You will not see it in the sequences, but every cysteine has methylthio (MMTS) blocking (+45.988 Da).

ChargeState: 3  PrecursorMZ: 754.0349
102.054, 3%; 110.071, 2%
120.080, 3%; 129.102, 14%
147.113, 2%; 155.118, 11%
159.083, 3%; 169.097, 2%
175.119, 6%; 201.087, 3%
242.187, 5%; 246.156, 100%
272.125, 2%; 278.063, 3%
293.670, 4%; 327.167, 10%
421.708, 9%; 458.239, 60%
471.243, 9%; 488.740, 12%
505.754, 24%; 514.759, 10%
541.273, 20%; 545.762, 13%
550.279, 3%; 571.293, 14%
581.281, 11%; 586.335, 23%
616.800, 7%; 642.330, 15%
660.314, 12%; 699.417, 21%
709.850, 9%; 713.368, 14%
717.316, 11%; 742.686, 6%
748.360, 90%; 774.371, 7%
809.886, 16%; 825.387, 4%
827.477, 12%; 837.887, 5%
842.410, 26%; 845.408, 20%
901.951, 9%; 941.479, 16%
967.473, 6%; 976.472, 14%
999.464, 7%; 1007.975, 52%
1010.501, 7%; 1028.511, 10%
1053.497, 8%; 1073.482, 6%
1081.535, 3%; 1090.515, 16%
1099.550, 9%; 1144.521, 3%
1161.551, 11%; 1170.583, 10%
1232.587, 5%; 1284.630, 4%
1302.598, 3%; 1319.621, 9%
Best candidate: [+26.0157]-KGDMLAAEVSAANCQLKPDAR (confidence 85%)
Mods: an acetaldehyde adduct on the N-terminus
Error: +0.8 ppm
Cleavages seen: 17 of 20
From protein: Cysteine protease inhibitor (CPI, L0HAX6)
Marked peaks:
y2: 246.156
prec-NH3³⁺: 748.360
y4: 458.239
b19²⁺: 1007.975
b8: 842.410
b10-H2O²⁺: 505.754
y5: 586.335
y6: 699.417
b11-H2O²⁺: 541.273
y16²⁺: 845.408
y15²⁺: 809.886
b9: 941.479
y9: 1090.515
b6: 642.330
b7: 713.368
y8: 976.472
b5: 571.293
y9²⁺: 545.762
y12²⁺: 660.314
y7: 827.477
y8²⁺: 488.740
b1: 155.118
b14²⁺: 717.316
y10: 1161.551
y10²⁺: 581.281
b10²⁺: 514.759
b12: 1170.583
b10: 1028.511
b3: 327.167
b11: 1099.550
y13²⁺: 709.850
b9²⁺: 471.243
y12: 1319.621
b8²⁺: 421.708
y20²⁺: 1053.497
b10-H2O: 1010.501
y11²⁺: 616.800
y14²⁺: 774.371
b19-NH3²⁺: 999.464
y1: 175.119
y18²⁺: 967.473
y9-NH3: 1073.482
b16²⁺: 837.887
LK internal: 242.187
y11: 1232.587
b13: 1284.630
y5²⁺: 293.670
b8-NH3: 825.387
b11²⁺: 550.279
b11-H2O: 1081.535
y12-NH3: 1302.598
imm E: 102.054
y10-NH3: 1144.521
CQ internal: 278.063
AE internal: 201.087
AAE internal: 272.125

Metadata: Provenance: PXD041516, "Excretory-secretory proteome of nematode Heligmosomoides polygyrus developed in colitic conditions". The biological source of the sample is Heligmosomoides polygyrus bakeri. Recorded for this sample: material: excretory-secretory products; time: L4 stage (6 days post infection). Digest: trypsin. The instrument used was LTQ Orbitrap Elite.